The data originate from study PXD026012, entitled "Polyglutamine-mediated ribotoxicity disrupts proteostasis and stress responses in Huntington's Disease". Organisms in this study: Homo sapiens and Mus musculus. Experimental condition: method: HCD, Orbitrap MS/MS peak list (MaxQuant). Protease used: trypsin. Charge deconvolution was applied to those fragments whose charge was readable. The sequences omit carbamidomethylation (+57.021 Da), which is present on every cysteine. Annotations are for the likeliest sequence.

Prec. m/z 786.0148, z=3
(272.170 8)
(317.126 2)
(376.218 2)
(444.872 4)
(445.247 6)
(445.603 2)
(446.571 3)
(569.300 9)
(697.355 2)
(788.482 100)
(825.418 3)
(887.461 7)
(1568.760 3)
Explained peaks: y2 = 272.170 | y5 = 569.300 | y6 = 697.355 | y7 = 825.418
Rank 1: (+42.01)-ADADKSEAAAGDDGSQQQPAEPR
Confidence in the match: 60%
Also possible: -
Observed mass: 2355.023 Da